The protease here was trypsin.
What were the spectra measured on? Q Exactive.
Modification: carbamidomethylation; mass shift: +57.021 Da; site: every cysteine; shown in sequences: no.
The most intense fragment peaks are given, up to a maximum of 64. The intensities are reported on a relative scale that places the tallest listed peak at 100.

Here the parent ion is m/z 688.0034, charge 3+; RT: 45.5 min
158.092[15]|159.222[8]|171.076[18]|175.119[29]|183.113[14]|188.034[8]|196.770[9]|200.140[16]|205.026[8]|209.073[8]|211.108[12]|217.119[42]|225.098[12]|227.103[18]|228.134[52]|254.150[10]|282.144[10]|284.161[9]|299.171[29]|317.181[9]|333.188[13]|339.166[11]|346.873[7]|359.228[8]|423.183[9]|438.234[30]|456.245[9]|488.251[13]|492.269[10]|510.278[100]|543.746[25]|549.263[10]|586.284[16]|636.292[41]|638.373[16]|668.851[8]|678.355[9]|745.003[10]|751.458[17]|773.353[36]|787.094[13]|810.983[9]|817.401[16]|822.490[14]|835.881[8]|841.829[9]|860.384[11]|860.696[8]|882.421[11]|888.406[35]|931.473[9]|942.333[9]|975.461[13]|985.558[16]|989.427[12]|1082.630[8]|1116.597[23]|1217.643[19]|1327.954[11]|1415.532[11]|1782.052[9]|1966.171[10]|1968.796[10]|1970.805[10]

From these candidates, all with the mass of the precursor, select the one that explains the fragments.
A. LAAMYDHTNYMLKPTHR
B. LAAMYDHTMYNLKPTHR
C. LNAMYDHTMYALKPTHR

The answer is C. b and y ions with a match: 4 for A, 4 for B and 12 for C.

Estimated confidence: very strong
What each peak is: y1 (175.12); y4 (510.28); y5 (638.37); y6 (751.46); y7 (822.49); y8 (985.56); y9 (1116.60); y10 (1217.64); y14++ (882.42); b2 (228.13); b3 (299.17); b7++ (423.18); y1-NH3 (158.09); y4-H2O (492.27); y11-H2O++ (668.85); b2-NH3 (211.11); b3-NH3 (282.14); a2 (200.14)